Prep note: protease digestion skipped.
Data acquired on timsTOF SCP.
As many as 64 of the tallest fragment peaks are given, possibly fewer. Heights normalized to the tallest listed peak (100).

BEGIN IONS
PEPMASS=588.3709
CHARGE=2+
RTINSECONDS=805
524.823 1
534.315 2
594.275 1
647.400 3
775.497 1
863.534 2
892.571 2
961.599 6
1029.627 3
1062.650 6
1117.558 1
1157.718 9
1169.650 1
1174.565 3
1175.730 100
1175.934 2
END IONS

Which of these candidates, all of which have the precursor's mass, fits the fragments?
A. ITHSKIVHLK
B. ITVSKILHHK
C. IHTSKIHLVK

Choose B, ITVSKILHHK. Match counts for b and y ions: 3 for A, 7 for B and 2 for C.

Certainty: 0.99
Explained peaks: [(1175.730, "parent+"), (961.599, "y8+"), (1062.650, "y9+"), (647.400, "y5+"), (1029.627, "b9+"), (534.315, "y4+"), (892.571, "b8+"), (775.497, "y6+")]